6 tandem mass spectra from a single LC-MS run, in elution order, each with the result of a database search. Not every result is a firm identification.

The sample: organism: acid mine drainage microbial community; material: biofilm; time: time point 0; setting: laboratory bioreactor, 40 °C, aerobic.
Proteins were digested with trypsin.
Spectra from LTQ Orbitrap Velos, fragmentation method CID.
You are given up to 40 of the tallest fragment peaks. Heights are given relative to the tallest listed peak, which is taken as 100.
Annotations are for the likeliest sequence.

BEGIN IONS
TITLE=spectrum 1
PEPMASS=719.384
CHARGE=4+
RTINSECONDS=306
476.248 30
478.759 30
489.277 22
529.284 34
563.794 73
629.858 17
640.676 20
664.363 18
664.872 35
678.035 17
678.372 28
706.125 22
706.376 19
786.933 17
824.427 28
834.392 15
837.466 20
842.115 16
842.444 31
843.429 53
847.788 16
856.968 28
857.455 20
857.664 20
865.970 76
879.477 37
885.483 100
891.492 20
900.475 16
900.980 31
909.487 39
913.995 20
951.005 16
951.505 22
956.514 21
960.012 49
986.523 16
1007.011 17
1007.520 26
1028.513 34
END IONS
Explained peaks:
mz,ion
664.87,y12²⁺
786.93,y14²⁺
837.47,y15²⁺
865.97,y16²⁺
909.49,y17²⁺
960.01,y18²⁺
678.04,y19³⁺
891.49,y25³⁺
843.43,b8
956.51,b9
856.97,y16-H2O²⁺
857.46,y16-NH3²⁺
900.48,y17-H2O²⁺
900.98,y17-NH3²⁺
951.01,y18-H2O²⁺
951.51,y18-NH3²⁺
678.37,y19³⁺ M+1
Leading candidate: AMLEDIAVLTSGTMIAEDLGLKLENVK
Match probability: 90%

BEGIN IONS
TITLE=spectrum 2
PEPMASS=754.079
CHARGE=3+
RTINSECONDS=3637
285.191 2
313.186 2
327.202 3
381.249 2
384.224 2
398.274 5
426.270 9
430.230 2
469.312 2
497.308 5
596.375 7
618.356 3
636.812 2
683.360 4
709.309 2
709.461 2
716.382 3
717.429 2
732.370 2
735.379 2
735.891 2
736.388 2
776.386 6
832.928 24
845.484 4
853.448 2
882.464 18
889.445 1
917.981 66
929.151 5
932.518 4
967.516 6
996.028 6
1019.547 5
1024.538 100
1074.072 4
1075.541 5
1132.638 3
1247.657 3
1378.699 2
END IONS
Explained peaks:
mz,ion
776.39,y14²⁺
832.93,y15²⁺
882.46,y16²⁺
917.98,y17²⁺
967.52,y18²⁺
996.03,y19²⁺
1024.54,y20²⁺
683.36,y20³⁺
1074.07,y21²⁺
716.38,y21³⁺
327.20,b4
426.27,b5
497.31,b6
596.38,b7
709.46,b8
398.27,a5
469.31,a6
313.19,int(VGGV)
384.22,int(INVG)
Leading candidate: IVGGVAVINVGAATETEM[+15.9949]KEKK
Match probability: 90%

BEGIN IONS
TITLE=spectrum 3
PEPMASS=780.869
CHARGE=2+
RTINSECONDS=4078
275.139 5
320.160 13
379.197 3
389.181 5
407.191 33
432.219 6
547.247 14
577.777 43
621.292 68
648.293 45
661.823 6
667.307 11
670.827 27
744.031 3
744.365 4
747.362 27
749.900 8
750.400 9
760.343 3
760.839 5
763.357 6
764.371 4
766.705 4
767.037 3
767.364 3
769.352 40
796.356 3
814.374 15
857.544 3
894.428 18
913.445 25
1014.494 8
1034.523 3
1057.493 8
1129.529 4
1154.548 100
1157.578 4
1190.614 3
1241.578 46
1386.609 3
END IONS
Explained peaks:
mz,ion
432.22,y3
547.25,y4
648.29,y5
747.36,y6
894.43,y7
1057.49,y8
1154.55,y9
577.78,y9²⁺
1241.58,y10
621.29,y10²⁺
670.83,y11²⁺
320.16,b3
407.19,b4
667.31,b6
814.37,b7
913.45,b8
1014.49,b9
1129.53,b10
1386.61,b12
661.82,y11-H2O²⁺
389.18,b4-H2O
379.20,a4
Leading candidate: GYVSPYFVTDQER
Match probability: 99%

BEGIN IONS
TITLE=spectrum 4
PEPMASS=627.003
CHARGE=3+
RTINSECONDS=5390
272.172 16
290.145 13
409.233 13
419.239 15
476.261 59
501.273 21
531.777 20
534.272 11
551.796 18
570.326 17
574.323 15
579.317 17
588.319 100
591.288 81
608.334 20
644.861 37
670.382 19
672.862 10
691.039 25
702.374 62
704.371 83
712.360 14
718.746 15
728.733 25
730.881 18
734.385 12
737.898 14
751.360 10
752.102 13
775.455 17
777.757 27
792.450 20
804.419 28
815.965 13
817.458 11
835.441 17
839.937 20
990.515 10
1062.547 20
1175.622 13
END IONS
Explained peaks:
mz,ion
272.17,y2
419.24,y3
476.26,y4
591.29,y5
704.37,y6
817.46,y7
409.23,y7²⁺
839.94,y15²⁺
1062.55,b10
531.78,b10²⁺
1175.62,b11
588.32,b11²⁺
644.86,b12²⁺
702.37,b13²⁺
730.88,b14²⁺
804.42,b15²⁺
579.32,b11-H2O²⁺
Leading candidate: ISALDKETGFILDGFPR
Match probability: 90%

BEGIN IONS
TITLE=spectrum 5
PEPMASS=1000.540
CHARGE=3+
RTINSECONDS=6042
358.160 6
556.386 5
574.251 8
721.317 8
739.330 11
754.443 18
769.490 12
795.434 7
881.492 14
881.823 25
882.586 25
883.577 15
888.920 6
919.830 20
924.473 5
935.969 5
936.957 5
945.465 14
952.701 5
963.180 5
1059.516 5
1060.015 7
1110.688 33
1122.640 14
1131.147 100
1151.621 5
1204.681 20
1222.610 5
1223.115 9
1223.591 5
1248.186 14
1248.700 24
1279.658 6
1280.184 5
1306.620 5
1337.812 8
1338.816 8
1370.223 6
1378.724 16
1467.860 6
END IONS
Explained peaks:
mz,ion
556.39,y5
769.49,y7
882.59,y8
1110.69,y10
1337.81,y12
1131.15,y20²⁺
1204.68,y21²⁺
1248.19,y22²⁺
881.49,y23³⁺
919.83,y24³⁺
358.16,b3
739.33,b6
1306.62,b11
888.92,b15²⁺
945.47,b16²⁺
1059.52,b18²⁺
1222.61,b21²⁺
1378.72,b24²⁺
1122.64,y20-NH3²⁺
574.25,b5-H2O
721.32,b6-H2O
936.96,b16-NH3²⁺
1370.22,b24-NH3²⁺
881.82,y23³⁺ M+1
1060.02,b18²⁺ M+1
1223.12,b21²⁺ M+1
1338.82,y12 M+1
Leading candidate: LEDFSFPENKVNIENLLDLNVIKAPK
Match probability: 90%

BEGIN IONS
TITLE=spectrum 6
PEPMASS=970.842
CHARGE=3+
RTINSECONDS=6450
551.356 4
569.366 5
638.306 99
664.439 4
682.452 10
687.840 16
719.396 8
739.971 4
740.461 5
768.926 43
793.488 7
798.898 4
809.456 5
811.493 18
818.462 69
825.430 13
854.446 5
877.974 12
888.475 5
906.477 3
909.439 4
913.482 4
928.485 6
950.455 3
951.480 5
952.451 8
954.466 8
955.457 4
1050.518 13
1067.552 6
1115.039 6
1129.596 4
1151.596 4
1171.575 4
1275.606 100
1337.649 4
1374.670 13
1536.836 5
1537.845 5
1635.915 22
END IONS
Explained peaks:
mz,ion
1275.61,y11
638.31,y11²⁺
1374.67,y12
687.84,y12²⁺
952.45,y18²⁺
1050.52,y20²⁺
1115.04,y21²⁺
1171.58,y22²⁺
569.37,b6
682.45,b7
811.49,b8
1536.84,b16
1635.92,b17
551.36,b6-H2O
664.44,b7-H2O
793.49,b8-H2O
1537.85,b16 M+1
Leading candidate: TVAALILEPVAGNMGVVPPDEEFLMAAR
Match probability: 60%